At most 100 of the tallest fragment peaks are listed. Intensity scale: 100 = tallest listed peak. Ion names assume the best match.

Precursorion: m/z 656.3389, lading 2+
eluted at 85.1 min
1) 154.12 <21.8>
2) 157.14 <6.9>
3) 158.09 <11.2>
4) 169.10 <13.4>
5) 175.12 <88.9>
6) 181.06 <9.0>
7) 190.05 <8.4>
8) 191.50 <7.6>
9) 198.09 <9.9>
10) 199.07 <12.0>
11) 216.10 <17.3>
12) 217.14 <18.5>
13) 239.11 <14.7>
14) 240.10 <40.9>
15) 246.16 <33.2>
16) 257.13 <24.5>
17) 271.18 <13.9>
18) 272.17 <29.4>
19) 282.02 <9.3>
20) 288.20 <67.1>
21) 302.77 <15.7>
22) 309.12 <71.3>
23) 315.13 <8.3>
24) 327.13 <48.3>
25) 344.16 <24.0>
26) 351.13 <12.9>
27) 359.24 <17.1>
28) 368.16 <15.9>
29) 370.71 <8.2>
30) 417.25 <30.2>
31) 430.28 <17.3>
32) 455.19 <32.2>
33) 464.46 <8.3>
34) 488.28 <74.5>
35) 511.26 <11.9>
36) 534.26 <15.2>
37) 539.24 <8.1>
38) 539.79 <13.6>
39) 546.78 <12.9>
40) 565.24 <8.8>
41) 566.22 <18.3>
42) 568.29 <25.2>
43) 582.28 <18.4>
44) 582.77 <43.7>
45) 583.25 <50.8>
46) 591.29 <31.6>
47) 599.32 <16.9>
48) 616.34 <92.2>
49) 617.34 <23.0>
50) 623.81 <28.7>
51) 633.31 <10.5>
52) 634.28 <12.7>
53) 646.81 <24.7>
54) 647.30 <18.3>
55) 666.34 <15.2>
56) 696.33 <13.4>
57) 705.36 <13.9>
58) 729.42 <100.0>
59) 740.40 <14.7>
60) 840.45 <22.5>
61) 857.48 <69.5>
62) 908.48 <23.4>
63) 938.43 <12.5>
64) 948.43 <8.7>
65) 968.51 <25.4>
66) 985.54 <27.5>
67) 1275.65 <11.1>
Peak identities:
m/z 175.12: y1
m/z 288.20: y2
m/z 417.25: y3
m/z 488.28: y4
m/z 616.34: y5
m/z 729.42: y6
m/z 857.48: y7
m/z 985.54: y8
m/z 199.07: b2
m/z 327.13: b3
m/z 455.19: b4
m/z 583.25: b5
m/z 696.33: b6
m/z 158.09: y1-NH3
m/z 271.18: y2-NH3
m/z 599.32: y5-NH3
m/z 840.45: y7-NH3
m/z 968.51: y8-NH3
m/z 181.06: b2-H2O
m/z 309.12: b3-H2O
m/z 565.24: b5-H2O
m/z 566.22: b5-NH3
m/z 198.09: internal SQ-H2O
m/z 216.10: internal SQ
m/z 257.13: internal QQ
m/z 344.16: internal SQQ
Proposed peptides:
#1 [Gln->pyro-Glu]-QSQQQLQAELR | 99%
Molecular formula: C54H90N18O20 | Mass error: +4.1 ppm | Matched intensity: 58% | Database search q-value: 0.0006 | Source protein: ABM domain-containing protein (CHLRE_13g569600v5, A0A2K3CZJ3) | Location: 252-262 | Precursor neutral mass: 1310.663 Da

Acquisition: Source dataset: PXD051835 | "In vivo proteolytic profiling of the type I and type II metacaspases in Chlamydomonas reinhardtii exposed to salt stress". Species: Chlamydomonas reinhardtii. Sample details: material: cells; extract: N-terminal peptides enriched by strong cation exchange; mix: wild type (light label) and metacaspase mutant (heavy label). Digest: trypsin. Instrument used: Q Exactive HF. Fragmentation used: HCD.